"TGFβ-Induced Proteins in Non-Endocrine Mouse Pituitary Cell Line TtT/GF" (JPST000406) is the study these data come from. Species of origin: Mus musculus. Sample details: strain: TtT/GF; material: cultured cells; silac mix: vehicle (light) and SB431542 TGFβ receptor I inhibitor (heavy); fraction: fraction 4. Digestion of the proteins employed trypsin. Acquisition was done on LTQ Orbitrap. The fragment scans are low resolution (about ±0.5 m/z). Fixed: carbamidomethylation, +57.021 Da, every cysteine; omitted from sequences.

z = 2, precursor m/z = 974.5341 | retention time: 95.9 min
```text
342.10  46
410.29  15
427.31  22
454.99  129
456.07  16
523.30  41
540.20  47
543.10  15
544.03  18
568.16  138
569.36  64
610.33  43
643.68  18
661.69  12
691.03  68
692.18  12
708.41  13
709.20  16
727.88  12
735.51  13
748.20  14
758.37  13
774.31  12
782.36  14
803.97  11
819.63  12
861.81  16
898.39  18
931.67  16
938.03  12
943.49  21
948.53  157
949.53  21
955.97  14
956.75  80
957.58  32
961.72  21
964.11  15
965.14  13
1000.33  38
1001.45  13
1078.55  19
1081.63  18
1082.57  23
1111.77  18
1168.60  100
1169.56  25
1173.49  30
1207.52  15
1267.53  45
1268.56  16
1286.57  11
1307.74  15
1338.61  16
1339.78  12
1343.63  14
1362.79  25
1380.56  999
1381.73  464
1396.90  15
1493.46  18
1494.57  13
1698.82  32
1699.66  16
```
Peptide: IIDLIPDGYPQISCLPK[+6.0201]
Posterior probability: 99%
Molecular formula: C83[13C]6H144N20O26S
Monoisotopic mass: 1947.0483 Da
Error: +2.8 ppm
Protein match: Sodium/potassium-transporting ATPase subunit beta-3 (Atp1b3, P97370)
Taxon: Mus musculus
Peak identities:
```text
342.10  46 b_3
410.29  15 none
427.31  22 a_4
454.99  129 b_4
456.07  16 b_4 iso1
523.30  41 y_4
540.20  47 a_5
543.10  15 none
544.03  18 none
568.16  138 b_5
569.36  64 none
610.33  43 y_5
643.68  18 none
661.69  12 none
691.03  68 y_12²⁺
692.18  12 none
708.41  13 none
709.20  16 none
727.88  12 none
735.51  13 none
748.20  14 none
758.37  13 none
774.31  12 none
782.36  14 none
803.97  11 none
819.63  12 none
861.81  16 none
898.39  18 none
931.67  16 none
938.03  12 none
943.49  21 none
948.53  157 y_8
949.53  21 y_8 iso1
955.97  14 none
956.75  80 none
957.58  32 none
961.72  21 none
964.11  15 none
965.14  13 none
1000.33  38 b_9
1001.45  13 b_9 iso1
1078.55  19 none
1081.63  18 none
1082.57  23 none
1111.77  18 none
1168.60  100 y_10
1169.56  25 y_10 iso1
1173.49  30 none
1207.52  15 none
1267.53  45 none
1268.56  16 none
1286.57  11 none
1307.74  15 none
1338.61  16 none
1339.78  12 none
1343.63  14 none
1362.79  25 y_12-H2O
1380.56  999 y_12
1381.73  464 y_12 iso1
1396.90  15 none
1493.46  18 none
1494.57  13 none
1698.82  32 b_15
1699.66  16 b_15 iso1
```